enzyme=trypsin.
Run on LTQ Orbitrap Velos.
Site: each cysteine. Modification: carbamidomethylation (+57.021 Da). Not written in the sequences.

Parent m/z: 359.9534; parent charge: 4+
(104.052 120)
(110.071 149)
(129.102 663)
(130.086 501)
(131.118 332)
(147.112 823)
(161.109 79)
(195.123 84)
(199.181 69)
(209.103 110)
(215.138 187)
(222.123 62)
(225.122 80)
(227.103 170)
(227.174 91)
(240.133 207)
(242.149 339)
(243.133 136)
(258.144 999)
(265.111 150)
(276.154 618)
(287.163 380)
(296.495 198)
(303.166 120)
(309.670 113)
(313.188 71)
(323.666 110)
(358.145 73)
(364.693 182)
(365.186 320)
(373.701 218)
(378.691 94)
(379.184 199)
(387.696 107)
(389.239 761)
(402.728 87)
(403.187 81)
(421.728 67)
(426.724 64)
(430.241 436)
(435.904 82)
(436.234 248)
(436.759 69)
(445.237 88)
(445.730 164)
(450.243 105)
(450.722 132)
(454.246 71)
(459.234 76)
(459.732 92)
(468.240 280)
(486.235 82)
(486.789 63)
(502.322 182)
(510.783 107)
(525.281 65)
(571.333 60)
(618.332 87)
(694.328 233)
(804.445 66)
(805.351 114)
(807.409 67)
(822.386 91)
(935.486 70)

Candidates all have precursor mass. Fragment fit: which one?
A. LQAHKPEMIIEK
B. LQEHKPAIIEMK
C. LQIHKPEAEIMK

A, that is, LQAHKPEMIIEK. Matched ions (b and y): 13 for A, 4 for B and 2 for C.

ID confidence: very strong, 99%
What each peak is:
m/z 147.11: y1
m/z 276.15: y2
m/z 389.24: y3
m/z 195.12: y3++
m/z 502.32: y4
m/z 430.24: y7++
m/z 242.15: b2
m/z 313.19: b3
m/z 450.24: b4
m/z 804.45: b7
m/z 402.73: b7++
m/z 935.49: b8
m/z 468.24: b8++
m/z 129.10: y1-H2O
m/z 130.09: y1-NH3
m/z 258.14: y2-H2O
m/z 421.73: y7-NH3++
m/z 225.12: b2-NH3
m/z 459.23: b8-H2O++
m/z 459.73: b8-NH3++
m/z 199.18: internal II-CO
m/z 209.10: internal AH
m/z 215.14: internal IE-CO
m/z 227.10: internal PE
m/z 227.17: internal II
m/z 243.13: internal IE
m/z 358.15: internal PEM
m/z 486.24: internal KPEM
m/z 104.05: imm. M
m/z 110.07: imm. H